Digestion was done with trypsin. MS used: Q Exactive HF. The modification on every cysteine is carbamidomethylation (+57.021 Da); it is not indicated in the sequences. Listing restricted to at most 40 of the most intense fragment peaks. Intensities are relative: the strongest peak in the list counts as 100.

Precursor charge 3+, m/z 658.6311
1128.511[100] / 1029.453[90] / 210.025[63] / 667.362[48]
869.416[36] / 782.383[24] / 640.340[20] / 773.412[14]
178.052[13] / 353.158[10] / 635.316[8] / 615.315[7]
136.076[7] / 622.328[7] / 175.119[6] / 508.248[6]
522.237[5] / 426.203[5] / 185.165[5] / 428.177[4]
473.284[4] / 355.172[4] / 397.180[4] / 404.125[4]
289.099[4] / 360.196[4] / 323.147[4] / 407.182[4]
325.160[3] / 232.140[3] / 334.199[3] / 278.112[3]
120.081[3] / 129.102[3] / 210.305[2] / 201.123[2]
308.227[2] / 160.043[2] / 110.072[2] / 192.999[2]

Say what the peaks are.
y1 +R (175.119), y2 +G (232.140), y3 +Q (360.196), y4 +I (473.284), y6 +GH (667.362), y7 +N(+0.98) (782.383), y8 +S (869.416), y9 +C (1029.453), y10 +V (1128.511), b2 +CQ (289.099), b3 +D (404.125), y8-H2O²⁺ (426.203), SL internal (201.123), imm H (110.072)

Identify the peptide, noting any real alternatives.
CQDESLIVCSN(+0.98)GHIQGR
Confidence: very strong, 99%

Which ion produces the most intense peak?
For m/z 1128.511, the assignment is y10: the last 10 residues (VCSNGHIQGR), charge 1+.

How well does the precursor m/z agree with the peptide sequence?
We calculate m/z 658.6316, so the error is -0.8 ppm.

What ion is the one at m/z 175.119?
The peak at m/z 175.119 belongs to y1, i.e. the last residue (R), charge 1+.

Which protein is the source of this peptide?
Mce/MlaD domain-containing protein (CHLRE_16g694400v5, A0A2K3CSB1), residues 164 to 180.